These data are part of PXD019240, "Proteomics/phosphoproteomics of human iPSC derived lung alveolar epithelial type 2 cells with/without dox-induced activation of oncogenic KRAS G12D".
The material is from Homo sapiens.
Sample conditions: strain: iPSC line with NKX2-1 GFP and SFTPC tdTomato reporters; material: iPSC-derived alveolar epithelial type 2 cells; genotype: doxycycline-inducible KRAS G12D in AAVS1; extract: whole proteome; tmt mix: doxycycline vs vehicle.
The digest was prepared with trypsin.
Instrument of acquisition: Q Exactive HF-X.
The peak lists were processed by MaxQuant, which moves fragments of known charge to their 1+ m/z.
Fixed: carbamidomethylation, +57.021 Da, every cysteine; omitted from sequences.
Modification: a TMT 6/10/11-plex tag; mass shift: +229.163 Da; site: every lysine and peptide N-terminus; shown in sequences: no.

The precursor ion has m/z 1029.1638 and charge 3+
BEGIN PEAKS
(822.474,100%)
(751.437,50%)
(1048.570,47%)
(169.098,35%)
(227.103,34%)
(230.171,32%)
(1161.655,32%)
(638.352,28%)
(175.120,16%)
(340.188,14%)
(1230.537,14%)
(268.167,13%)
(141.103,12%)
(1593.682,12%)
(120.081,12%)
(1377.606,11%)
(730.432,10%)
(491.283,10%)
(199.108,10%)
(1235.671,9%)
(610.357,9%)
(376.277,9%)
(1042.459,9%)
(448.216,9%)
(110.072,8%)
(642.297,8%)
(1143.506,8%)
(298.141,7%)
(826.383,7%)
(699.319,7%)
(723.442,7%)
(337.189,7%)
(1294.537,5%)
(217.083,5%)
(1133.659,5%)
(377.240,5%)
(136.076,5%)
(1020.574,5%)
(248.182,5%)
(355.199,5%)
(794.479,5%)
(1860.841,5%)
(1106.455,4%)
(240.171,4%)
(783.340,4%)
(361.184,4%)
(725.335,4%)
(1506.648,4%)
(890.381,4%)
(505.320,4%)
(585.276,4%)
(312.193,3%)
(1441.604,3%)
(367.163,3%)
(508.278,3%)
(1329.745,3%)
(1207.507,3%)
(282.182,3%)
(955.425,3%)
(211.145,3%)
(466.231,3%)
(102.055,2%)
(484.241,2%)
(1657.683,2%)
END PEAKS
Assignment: FNFLAPELPAVSEFSTSETM[Oxidation]GHSADR
Confidence: secure
Alternative assignments: none close
Mods: oxidation on M20; Molecular formula: C133[13C]4H206N33[15N]O45S; Precursor mass error: -0.2 ppm; Explained intensity: 90%; Cleavages seen: 19 of 25; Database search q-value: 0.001; Observed mass: 3084.470 Da; Residues whose order the peaks leave open: P6-E7, P9-A10, S12-E13, S17-E18, T19-M20, A24-D25
Fragment annotation: Imm-E (102.055) | Imm-H (110.072) | Imm-F (120.081) | internal AP-CO (141.103) | internal AP (169.098) | y1 (175.120) | internal PE-CO (199.108) | internal LP (211.145) | internal SE (217.083) | internal PE (227.103) | intact tag (230.171) | internal PAV (268.167) | internal LAP (282.182) | internal APE (298.141) | internal PEL (340.188) | internal PAVS (355.199) | y3 (361.184) | b1 (377.240) | y4 (448.216) | internal PAVSE (484.241) | b2 (491.283) | internal PELPA (508.278) | y5 (585.276) | a3 (610.357) | b3 (638.352) | y6 (642.297) | a4 (723.442) | y7-CH4SO (725.335) | b4 (751.437) | a5 (794.479) | b5 (822.474) | y8-CH4SO (826.383) | y8 (890.381) | y9-CH4SO (955.425) | a7 (1020.574) | y10-CH4SO (1042.459) | b7 (1048.570) | y10 (1106.455) | a8 (1133.659) | y11-CH4SO (1143.506) | b8 (1161.655) | y11 (1207.507) | y12-CH4SO (1230.537) | y12 (1294.537) | b10 (1329.745) | y13-CH4SO (1377.606) | y13 (1441.604) | y14-CH4SO (1506.648) | y15-CH4SO (1593.682) | y15 (1657.683) | y18-CH4SO (1860.841)